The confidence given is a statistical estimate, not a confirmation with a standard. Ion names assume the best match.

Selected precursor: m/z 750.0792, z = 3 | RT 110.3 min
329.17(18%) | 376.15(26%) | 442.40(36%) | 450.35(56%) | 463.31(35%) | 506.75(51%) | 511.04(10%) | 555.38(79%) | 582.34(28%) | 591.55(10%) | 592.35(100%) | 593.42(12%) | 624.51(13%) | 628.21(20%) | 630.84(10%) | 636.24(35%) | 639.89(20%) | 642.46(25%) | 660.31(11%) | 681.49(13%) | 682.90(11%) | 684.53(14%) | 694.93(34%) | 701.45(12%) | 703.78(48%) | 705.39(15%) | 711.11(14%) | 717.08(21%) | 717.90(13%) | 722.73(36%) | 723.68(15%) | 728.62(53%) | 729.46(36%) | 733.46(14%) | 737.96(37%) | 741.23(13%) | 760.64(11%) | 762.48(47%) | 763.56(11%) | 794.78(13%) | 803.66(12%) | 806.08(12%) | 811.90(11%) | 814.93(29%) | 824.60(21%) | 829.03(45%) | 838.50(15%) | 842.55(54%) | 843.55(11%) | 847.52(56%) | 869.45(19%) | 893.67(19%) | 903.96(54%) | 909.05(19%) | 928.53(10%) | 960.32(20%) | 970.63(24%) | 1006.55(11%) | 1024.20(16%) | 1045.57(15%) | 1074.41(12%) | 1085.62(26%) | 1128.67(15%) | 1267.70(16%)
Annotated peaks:
329.17,b1
376.15,y1
442.40,b2
450.35,y6++
463.31,y2
506.75,y7++
555.38,b3
582.34,y8++
592.35,y3
593.42,y3 isotope
624.51,b4-H2O
639.89,y9++
642.46,b4
701.45,a5
703.78,y10++
705.39,y4
760.64,y11++
762.48,y5
763.56,y5 isotope
824.60,b6-H2O
829.03,b13++
842.55,b6
843.55,b6 isotope
847.52,y13++
893.67,b14++
903.96,y14++
970.63,b7
1085.62,b8
Likeliest peptide: (tmt)-VLISSLQDC(triox)LHGIESK(tmt)
Reliability: high
Other candidates: none close
Modifications: a TMT 6/10/11-plex tag on the N-terminus, trioxidation on C9 and a TMT 6/10/11-plex tag on K16 | Molecular formula: C91[13C]8H168N22[15N]2O32S | Precursor mass error: -1.3 ppm | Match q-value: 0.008

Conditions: Biological source: Homo sapiens. Recorded for this sample: fraction: 18. The sample was digested using trypsin. The instrument in this experiment was Orbitrap Fusion Lumos; ions were fragmented by CID. Expect fragment mass errors of up to 0.5 m/z.